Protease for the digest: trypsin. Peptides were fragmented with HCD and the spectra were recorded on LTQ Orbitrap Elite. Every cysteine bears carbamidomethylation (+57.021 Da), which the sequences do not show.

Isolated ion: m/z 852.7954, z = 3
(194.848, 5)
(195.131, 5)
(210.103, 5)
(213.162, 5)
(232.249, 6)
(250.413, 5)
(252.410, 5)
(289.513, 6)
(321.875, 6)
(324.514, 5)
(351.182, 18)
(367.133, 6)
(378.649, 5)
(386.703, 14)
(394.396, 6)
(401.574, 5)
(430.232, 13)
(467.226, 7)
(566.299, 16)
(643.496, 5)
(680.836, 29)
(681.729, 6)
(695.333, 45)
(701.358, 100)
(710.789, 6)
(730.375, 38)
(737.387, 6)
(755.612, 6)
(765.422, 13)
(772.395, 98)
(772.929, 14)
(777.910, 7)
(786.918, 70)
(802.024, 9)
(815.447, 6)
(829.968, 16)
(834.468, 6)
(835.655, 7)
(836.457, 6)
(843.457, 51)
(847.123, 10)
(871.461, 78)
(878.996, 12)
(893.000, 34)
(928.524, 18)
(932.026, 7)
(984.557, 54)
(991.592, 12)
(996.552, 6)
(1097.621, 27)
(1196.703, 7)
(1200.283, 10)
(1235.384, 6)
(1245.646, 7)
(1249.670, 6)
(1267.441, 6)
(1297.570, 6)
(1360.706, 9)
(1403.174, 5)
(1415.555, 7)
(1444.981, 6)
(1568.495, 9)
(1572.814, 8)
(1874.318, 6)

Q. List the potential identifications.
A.
1. DLTHVEPPKDLDVILVAPK[Succinyl]GSGR, high, 99%

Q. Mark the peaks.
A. 213.162 is internal-VI | 351.182 is y6^2+ | 386.703 is y7^2+ | 467.226 is b4 | 566.299 is b5 | 680.836 is b12^2+ | 695.333 is b6 | 701.358 is y6 | 730.375 is b13^2+ | 772.395 is y7 | 777.910 is b14-H2O^2+ | 786.918 is b14^2+ | 834.468 is y15^2+ | 843.457 is b15^2+ | 847.123 is precursor-NH3^3+ | 871.461 is y8 | 893.000 is b16^2+ | 928.524 is b17^2+ | 984.557 is y9 | 1097.621 is y10 | 1196.703 is y11 | 1245.646 is b11 | 1572.814 is b14

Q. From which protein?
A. Ketol-acid reductoisomerase, mitochondrial (ILV5, P06168), residues 179 to 201.

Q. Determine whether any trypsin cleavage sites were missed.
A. The chain stayed uncut after K9, which makes 1.